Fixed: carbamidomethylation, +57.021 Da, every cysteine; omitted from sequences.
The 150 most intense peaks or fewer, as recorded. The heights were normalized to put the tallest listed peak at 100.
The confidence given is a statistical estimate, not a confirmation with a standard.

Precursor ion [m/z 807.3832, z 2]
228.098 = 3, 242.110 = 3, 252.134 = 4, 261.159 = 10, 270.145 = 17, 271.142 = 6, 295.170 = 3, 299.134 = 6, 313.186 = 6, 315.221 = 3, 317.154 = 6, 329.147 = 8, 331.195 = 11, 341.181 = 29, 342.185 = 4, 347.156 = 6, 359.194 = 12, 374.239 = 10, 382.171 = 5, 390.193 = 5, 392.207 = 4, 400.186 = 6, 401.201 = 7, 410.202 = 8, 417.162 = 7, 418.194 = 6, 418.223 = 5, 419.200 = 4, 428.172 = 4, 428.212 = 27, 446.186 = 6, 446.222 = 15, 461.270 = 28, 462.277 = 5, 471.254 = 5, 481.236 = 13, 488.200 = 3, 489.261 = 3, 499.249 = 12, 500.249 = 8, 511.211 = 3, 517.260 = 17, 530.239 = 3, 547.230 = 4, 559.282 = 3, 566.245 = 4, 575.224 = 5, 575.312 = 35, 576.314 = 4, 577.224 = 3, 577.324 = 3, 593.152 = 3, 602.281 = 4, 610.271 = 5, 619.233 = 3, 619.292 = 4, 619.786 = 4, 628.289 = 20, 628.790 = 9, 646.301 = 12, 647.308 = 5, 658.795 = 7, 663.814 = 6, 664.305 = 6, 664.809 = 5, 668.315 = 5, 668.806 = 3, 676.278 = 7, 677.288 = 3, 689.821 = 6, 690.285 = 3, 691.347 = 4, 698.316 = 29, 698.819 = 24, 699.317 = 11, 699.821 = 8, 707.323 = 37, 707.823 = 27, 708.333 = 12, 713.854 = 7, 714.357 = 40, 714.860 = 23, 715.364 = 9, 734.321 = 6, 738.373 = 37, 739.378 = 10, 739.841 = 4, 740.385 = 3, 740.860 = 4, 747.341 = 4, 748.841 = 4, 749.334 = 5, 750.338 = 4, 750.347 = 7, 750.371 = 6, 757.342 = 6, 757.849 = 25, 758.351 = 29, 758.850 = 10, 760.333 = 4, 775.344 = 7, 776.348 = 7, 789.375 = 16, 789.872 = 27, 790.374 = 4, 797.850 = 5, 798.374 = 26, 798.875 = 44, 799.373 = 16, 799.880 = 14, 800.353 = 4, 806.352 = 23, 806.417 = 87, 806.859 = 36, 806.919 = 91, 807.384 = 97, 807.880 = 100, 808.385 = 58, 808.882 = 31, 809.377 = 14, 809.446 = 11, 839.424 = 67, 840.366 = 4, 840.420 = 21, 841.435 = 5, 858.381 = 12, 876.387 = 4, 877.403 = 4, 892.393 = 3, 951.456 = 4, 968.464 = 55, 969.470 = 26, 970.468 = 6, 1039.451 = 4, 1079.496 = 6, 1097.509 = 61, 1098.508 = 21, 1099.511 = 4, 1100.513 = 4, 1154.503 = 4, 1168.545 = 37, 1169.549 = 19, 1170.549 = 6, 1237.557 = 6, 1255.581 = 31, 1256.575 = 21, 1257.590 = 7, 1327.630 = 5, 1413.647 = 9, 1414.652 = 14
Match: VTSASAEETYNSLNK (0.99)
Theoretical neutral mass: 1612.7580 Da | Bonds covered: 13 of 14 | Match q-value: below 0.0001 | Measured neutral mass: 1612.752 Da
Peak assignments: [(261.159, "y2"), (270.145, "b3-H2O"), (331.195, "a4"), (341.181, "b4-H2O"), (342.185, "b4-H2O iso1"), (347.156, "int(TSAS)"), (359.194, "b4"), (374.239, "y3"), (417.162, "int(SAEE)"), (428.212, "b5-H2O"), (446.222, "b5"), (461.270, "y4"), (462.277, "y4 iso1"), (489.261, "a6"), (499.249, "b6-H2O"), (500.249, "b6-H2O iso1"), (517.260, "b6"), (575.312, "y5"), (576.314, "y5 iso1"), (619.292, "y11-H2O^2+"), (628.289, "y11^2+"), (628.790, "y11^2+ iso1"), (646.301, "b7"), (647.308, "b7 iso1"), (663.814, "y12^2+"), (698.316, "y13-H2O^2+"), (698.819, "y13-H2O^2+ iso1"), (699.317, "y13-H2O^2+ iso2"), (699.821, "y13-H2O^2+ iso3"), (707.323, "y13^2+"), (707.823, "y13^2+ iso1"), (738.373, "y6"), (739.378, "y6 iso1"), (740.385, "y6 iso2"), (748.841, "y14-H2O^2+"), (749.334, "y14-NH3^2+"), (757.342, "b8-H2O"), (757.849, "y14^2+"), (758.351, "y14^2+ iso1"), (758.850, "y14^2+ iso2"), (775.344, "b8"), (798.374, "precursor-H2O^2+"), (798.875, "precursor-NH3^2+"), (799.373, "precursor-NH3^2+ iso1"), (799.880, "precursor-NH3^2+ iso2"), (807.384, "precursor^2+"), (807.880, "precursor^2+ iso1"), (808.385, "precursor^2+ iso2"), (808.882, "precursor^2+ iso3"), (839.424, "y7"), (840.420, "y7 iso1"), (858.381, "b9-H2O"), (876.387, "b9"), (968.464, "y8"), (969.470, "y8 iso1"), (970.468, "y8 iso2"), (1039.451, "b10"), (1079.496, "y9-H2O"), (1097.509, "y9"), (1098.508, "y9 iso1"), (1099.511, "y9 iso2"), (1100.513, "y9 iso3"), (1168.545, "y10"), (1169.549, "y10 iso1"), (1170.549, "y10 iso2"), (1237.557, "y11-H2O"), (1255.581, "y11"), (1256.575, "y11 iso1"), (1413.647, "y13"), (1414.652, "y13 iso1")]

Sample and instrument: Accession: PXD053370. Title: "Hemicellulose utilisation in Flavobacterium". Species sampled: Flavobacterium sp. F52. The protein sample was treated with trypsin for digestion. Instrument for these spectra: Orbitrap Fusion.